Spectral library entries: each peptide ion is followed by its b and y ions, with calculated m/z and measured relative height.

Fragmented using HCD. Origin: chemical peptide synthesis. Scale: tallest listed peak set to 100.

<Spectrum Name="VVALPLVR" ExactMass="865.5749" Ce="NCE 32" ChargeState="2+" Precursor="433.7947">
<x>175.1190 199.1441 242.6657 270.1812 274.1874 387.2714 484.3242 597.4083 668.4454 767.5138</x>
<y>10 35 6 20 2 2 51 12 100 9</y>
<label>"y1" "b2" "y4 2+" "b3" "y2" "y3" "y4" "y5" "y6" "y7"</label>
</Spectrum>

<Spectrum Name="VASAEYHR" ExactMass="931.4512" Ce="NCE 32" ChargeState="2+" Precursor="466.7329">
<x>171.1128 175.1190 258.1448 302.6455 312.1779 338.1641 381.6801 417.1987 475.2412 604.2838 675.3209 762.3529 833.3900</x>
<y>38 23 8 5 12 8 12 20 27 27 26 100 50</y>
<label>"b2" "y1" "b3" "y4 2+" "y2" "y5 2+" "y6 2+" "y7 2+" "y3" "y4" "y5" "y6" "y7"</label>
</Spectrum>

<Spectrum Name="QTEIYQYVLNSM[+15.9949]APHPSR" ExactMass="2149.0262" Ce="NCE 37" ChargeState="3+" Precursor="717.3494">
<x>175.1190 230.1135 248.6350 262.1510 297.1613 359.1561 359.2037 449.7136 472.2402 496.2627 506.7351 563.2771 593.3154 612.8113 635.3035 664.3525 694.3430 763.3621 811.3879 898.4200 926.4254 1012.4629 1125.5470 1224.6154 1387.6787</x>
<y>15 19 3 3 11 19 100 9 8 12 12 10 92 2 4 34 2 3 10 23 3 34 30 10 8</y>
<label>"y1" "b2" "y4 2+" "y2" "y5 2+" "b3" "y3" "y8 2+" "b4" "y4" "y9 2+" "y10 2+" "y5" "y11 2+" "b5" "y6" "y12 2+" "b6" "y7" "y8" "b7" "y9" "y10" "y11" "y12"</label>
</Spectrum>

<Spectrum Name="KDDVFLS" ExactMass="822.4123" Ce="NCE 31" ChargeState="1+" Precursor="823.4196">
<x>219.1339 244.1292 359.1561 458.2245 605.2930 718.3770</x>
<y>6 100 92 81 88 95</y>
<label>"y2" "b2" "b3" "b4" "b5" "b6"</label>
</Spectrum>

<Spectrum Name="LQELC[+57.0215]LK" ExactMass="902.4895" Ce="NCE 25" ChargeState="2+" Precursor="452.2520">
<x>147.1128 242.1499 260.1969 371.1925 395.7100 420.2275 533.3116 662.3542 790.4128</x>
<y>4 32 5 5 9 10 15 100 26</y>
<label>"y1" "b2" "y2" "b3" "y6 2+" "y3" "y4" "y5" "y6"</label>
</Spectrum>

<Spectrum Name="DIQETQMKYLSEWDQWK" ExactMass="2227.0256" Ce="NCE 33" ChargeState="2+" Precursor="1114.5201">
<x>147.1128 229.1183 333.1921 357.1768 461.2507 486.2195 569.2659 576.2776 587.2672 715.3257 762.3569 846.3662 871.9140 891.3995 936.4352 978.4316 1091.5156 1137.5245 1250.6085 1254.5790 1382.6740 1513.7144</x>
<y>36 53 100 86 20 49 51 62 41 20 61 39 15 35 16 94 70 31 14 88 38 39</y>
<label>"y1" "b2" "y2" "b3" "y3" "b4" "b9 2+" "y4" "b5" "b6" "y5" "b7" "y13 2+" "y6" "y14 2+" "y7" "y8" "b9" "b10" "y9" "y10" "y11"</label>
</Spectrum>

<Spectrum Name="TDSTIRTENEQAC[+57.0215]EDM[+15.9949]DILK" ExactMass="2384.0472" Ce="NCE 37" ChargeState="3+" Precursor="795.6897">
<x>147.1128 217.0819 260.1969 304.1139 373.2809 405.1616 488.3079 520.2253 574.2650 635.3433 674.3468 741.3160 750.3702 775.3945 879.4128 904.4371 1018.4800 1039.4435 1041.4775 1110.4806 1147.5226 1275.5812 1346.6183</x>
<y>61 100 55 16 28 6 21 10 11 23 25 6 39 10 32 44 48 38 9 30 67 22 13</y>
<label>"y1" "b2" "y2" "b3" "y3" "b4" "y4" "y8 2+" "b10 2+" "y5" "b6" "y12 2+" "y6" "b7" "y7" "b8" "b9" "y8" "y17 2+" "y9" "b10" "b11" "b12"</label>
</Spectrum>